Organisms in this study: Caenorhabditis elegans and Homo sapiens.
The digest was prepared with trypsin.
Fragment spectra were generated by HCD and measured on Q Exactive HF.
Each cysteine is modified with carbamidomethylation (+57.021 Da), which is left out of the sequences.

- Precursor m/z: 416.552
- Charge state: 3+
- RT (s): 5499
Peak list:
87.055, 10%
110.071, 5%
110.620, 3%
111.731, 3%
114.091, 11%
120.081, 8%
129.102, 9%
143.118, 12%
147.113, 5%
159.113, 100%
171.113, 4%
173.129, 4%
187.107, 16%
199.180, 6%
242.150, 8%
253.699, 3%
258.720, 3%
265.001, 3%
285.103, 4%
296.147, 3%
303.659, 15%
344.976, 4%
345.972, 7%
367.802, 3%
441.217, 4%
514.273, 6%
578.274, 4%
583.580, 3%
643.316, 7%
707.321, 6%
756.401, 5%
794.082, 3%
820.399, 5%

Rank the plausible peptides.
SVAGILEHM(ox)FK
Confidence: 0.99
Close rivals: n/a

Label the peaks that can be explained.
ion	m/z
imm H	110.071
imm F	120.081
y1-H2O	129.102
VA-CO internal	143.118
y1	147.113
a2	159.113
VA internal	171.113
b2	187.107
AGI internal	242.150
HM(ox) internal	285.103
y3	441.217
y4-CH4SO	514.273
y4	578.274
y5-CH4SO	643.316
y5	707.321
y6-CH4SO	756.401
y6	820.399

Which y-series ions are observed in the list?
y1, y3, y4, y5 and y6.

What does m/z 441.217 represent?
For m/z 441.217, the assignment is y3: the last 3 residues (MFK), charge 1+.

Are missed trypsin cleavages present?
It has none.

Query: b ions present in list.
b2.